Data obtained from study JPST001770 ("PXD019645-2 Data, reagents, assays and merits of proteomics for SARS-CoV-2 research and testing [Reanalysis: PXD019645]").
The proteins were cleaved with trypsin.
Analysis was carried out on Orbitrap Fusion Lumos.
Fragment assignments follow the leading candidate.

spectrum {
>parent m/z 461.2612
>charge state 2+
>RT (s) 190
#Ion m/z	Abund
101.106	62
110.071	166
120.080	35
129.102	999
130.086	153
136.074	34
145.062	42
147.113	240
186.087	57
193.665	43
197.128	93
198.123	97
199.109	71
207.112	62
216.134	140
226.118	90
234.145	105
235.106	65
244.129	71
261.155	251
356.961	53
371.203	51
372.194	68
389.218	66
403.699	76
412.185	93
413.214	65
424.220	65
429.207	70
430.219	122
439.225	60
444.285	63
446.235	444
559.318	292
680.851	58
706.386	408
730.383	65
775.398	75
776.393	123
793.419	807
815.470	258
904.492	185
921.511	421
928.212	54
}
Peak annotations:
129.102  y1-H2O
793.419  y7
446.235  y4
921.511  prec
706.386  y6
559.318  y5
261.155  y2
147.113  y1
130.086  y1-NH3
216.134  b2
776.393  y7-NH3
198.123  b2-H2O
775.398  b7
244.129  y2-NH3
199.109  b2-NH3
429.207  y4-NH3
389.218  y3
413.214  internal IGQN
235.106  internal SF
101.106  a1
207.112  internal SF-CO
186.087  internal GQ
371.203  y3-H2O
120.080  imm(F)
Sequence: KSFIGQNK
Certainty: 0.99
Modified residues: none | Formula: C41H68N12O12 | Theoretical neutral mass: 920.5080 Da | Mass error: -0.1 ppm | Matched intensity: 74% | Measured neutral mass: 920.508 Da | Order not fixed by the main ion series: none